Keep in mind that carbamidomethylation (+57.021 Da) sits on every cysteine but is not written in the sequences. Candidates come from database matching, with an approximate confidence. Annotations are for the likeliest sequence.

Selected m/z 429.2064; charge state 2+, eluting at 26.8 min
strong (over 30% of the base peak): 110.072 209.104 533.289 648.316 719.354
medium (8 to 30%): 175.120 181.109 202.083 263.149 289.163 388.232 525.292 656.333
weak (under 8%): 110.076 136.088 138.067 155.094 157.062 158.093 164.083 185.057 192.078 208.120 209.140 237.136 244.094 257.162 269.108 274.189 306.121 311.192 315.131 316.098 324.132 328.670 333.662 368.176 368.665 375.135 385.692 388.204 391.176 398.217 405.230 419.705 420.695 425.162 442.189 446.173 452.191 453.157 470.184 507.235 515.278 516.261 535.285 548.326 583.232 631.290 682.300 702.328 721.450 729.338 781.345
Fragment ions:
mz,ion
110.072,immonium H
388.232,y4
525.292,y5
175.120,y1
289.163,y3
202.083,b2
263.149,y5^2
656.333,y6
328.670,y6^2
470.184,b4
158.093,y1-17
420.695,p-17^2
442.189,a4
385.692,y7^2
185.057,b2-17
368.176,int MHV
453.157,b4-17
316.098,b3-17
Peptide call: SNMHVGGR (prob. 0.95)
Calculated mass: 856.3974 Da | Error: +1.0 ppm | Intensity explained: 40% | Cleavages seen: 6 of 7 | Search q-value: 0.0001 | From protein: Glutathione synthetase (gshB, Q2KDE2) | Taxon: Rhizobium etli | Observed mass: 856.398 Da
Further peaks fit a co-eluting peptide: HADQMVR (2+, m/z 428.71): b2 209.104, y2 274.189, b3 324.132, y3 405.230, b4 452.191, y4 533.289, b5 583.232, y5 648.316, b6 682.300, y6 719.354

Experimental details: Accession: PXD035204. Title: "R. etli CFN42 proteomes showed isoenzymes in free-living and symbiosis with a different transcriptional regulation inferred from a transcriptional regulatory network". Origin (species): Rhizobium etli CFN 42. Sample details: strain: CFN42; material: free-living cells; setting: free-living culture; time: 6 h growth; medium: minimal medium with ammonium chloride and succinate. Protease for the digest: trypsin. Which instrument and fragmentation? LTQ and HCD.